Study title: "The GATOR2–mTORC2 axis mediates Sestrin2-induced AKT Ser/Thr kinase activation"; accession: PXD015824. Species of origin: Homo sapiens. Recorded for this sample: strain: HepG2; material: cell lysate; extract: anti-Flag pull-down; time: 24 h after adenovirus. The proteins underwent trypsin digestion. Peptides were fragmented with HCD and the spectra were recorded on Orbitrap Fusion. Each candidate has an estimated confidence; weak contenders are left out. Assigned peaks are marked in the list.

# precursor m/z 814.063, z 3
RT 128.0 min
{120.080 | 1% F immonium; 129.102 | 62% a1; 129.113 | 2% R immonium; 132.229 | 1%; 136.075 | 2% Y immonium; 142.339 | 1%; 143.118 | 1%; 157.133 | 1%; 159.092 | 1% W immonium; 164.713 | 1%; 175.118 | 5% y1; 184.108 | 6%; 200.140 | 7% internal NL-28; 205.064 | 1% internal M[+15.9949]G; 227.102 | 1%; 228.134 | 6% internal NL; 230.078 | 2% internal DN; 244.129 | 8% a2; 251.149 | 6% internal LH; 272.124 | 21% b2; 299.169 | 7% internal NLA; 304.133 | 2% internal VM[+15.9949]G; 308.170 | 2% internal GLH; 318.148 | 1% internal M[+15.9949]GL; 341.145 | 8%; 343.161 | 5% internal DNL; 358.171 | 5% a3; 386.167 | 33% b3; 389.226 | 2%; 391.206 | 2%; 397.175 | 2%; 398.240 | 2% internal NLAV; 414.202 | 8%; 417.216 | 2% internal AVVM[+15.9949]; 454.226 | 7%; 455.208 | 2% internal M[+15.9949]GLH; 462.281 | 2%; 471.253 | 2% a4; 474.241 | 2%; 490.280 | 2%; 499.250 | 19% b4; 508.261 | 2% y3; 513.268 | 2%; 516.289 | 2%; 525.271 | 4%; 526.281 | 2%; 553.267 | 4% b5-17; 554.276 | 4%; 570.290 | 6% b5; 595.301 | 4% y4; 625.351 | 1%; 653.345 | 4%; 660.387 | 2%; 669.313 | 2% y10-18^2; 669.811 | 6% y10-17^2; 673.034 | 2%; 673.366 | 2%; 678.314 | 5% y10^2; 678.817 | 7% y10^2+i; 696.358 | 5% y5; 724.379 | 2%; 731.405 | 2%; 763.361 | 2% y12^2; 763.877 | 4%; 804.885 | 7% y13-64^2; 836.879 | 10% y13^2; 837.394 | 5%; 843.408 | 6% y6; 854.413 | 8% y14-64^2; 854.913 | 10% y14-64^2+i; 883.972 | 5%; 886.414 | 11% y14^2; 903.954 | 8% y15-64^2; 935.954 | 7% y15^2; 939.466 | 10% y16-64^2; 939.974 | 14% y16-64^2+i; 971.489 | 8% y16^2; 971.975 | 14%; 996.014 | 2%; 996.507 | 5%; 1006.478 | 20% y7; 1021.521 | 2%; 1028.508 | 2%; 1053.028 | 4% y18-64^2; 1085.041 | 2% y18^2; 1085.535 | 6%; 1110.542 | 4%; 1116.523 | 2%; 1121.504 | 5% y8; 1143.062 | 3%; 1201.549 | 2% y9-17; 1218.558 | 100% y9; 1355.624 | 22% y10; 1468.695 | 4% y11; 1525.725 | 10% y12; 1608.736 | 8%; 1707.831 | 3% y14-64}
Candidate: [+57.0215]-VDNLAVVM[+15.9949]GLHPDYFTSFWR [medium]
Observed mass: 2439.167 Da